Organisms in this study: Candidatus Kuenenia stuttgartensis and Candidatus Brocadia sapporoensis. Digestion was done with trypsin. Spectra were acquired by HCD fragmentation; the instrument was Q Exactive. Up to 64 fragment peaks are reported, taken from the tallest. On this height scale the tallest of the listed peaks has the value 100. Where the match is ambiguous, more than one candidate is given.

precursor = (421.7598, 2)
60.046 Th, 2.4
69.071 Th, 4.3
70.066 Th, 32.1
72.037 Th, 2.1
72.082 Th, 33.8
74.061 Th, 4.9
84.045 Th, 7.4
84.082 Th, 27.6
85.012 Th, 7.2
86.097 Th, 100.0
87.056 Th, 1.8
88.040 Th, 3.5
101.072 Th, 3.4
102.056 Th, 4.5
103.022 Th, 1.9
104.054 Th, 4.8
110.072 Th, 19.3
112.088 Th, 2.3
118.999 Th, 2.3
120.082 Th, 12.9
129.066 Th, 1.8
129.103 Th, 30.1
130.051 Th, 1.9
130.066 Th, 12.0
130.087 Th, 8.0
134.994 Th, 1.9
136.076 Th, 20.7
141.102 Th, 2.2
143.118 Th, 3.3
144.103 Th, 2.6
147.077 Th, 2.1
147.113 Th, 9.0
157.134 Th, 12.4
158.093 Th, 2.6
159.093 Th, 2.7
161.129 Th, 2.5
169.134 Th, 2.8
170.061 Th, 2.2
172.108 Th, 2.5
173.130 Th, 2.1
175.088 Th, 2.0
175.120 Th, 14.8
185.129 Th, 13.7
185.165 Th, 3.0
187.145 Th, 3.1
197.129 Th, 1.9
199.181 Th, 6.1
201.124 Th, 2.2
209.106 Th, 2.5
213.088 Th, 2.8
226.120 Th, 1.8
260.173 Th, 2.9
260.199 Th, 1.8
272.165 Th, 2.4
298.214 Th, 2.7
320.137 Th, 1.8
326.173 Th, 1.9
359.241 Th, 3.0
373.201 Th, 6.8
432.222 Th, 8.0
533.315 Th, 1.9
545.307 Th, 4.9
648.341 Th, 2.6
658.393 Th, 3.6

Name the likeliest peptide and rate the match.
IALIAADR
Estimated probability: 95%

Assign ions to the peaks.
86.10 -> Imm-L/I | 88.04 -> Imm-D | 112.09 -> Imm-R-NH3 | 157.13 -> a(2) | 158.09 -> y(1)-NH3 | 175.12 -> y(1) | 185.13 -> b(2) | 298.21 -> b(3) | 432.22 -> y(4) | 545.31 -> y(5) | 658.39 -> y(6)

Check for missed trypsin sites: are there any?
None present.

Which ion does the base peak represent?
The ion observed at m/z 86.097 is Imm-L/I. It represents the immonium ion of leucine or isoleucine.